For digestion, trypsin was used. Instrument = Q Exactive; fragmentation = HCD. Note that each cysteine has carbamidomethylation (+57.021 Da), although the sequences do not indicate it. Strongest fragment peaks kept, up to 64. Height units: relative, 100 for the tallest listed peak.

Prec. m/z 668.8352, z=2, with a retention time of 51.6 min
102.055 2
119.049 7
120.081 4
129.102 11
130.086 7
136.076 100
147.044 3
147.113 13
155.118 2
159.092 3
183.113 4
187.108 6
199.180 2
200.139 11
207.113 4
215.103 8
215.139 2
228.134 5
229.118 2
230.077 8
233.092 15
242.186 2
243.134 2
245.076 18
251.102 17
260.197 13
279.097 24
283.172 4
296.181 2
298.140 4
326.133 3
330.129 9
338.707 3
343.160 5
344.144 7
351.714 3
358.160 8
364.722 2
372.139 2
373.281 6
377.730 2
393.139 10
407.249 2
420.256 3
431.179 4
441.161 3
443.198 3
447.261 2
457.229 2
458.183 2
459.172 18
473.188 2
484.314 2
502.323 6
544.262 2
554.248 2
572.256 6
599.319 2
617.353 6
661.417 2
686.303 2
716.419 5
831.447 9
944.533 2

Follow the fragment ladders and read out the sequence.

The 2+ precursor at m/z 668.8352 corresponds to a neutral mass of 1335.656 Da.

For the y series, read from the C-terminus and start from water plus a proton (19.018):
y1 147.113: +128.095 = K
y2 260.197: +113.084 = L/I
y3 373.281: +113.084 = L/I
y4 502.323: +129.042 = E
y5 617.353: +115.030 = D
y6 716.419: +99.066 = V
y7 831.447: +115.028 = D
y8 944.533: +113.086 = L/I
Taking the last y ion from MH+ leaves 392.13 = residues left unassigned

b series, reading in from the N-terminus, initial value a proton (1.007):
b2 279.097: +278.090 = a gap (could be D + Y, or F + M, or M + M(+15.99), in either order)
b3 393.139: +114.042 = N

Together the steps give [gap 278.090]NLDVDELLK, with each open stretch written as its mass. Mass does not tell L from I, so L stands for either.

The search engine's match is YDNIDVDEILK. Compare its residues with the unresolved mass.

278.090: YD, 278.090 by calculation
Calculated mass 1335.656 Da; observed 1335.656 Da.

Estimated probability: 0.99
Fragment assignments: 147.113 y1 +K | 260.197 y2 +L | 373.281 y3 +I | 502.323 y4 +E | 617.353 y5 +D | 716.419 y6 +V | 831.447 y7 +D | 944.533 y8 +I | 279.097 b2 +YD | 393.139 b3 +N | 129.102 y1-H2O | 130.086 y1-NH3 | 242.186 y2-H2O | 484.314 y4-H2O | 251.102 a2 | 187.108 int DV-CO | 200.139 int NI-CO | 215.103 int DV | 215.139 int EI-CO | 228.134 int NI | 229.118 int ID | 230.077 int DN | 243.134 int EI | 245.076 int DE | 326.133 int VDE-H2O | 330.129 int DVD | 343.160 int DNI | 344.144 int VDE | 358.160 int DEI | 457.229 int VDEI | 459.172 int DVDE | 102.055 Imm-E | 136.076 Imm-Y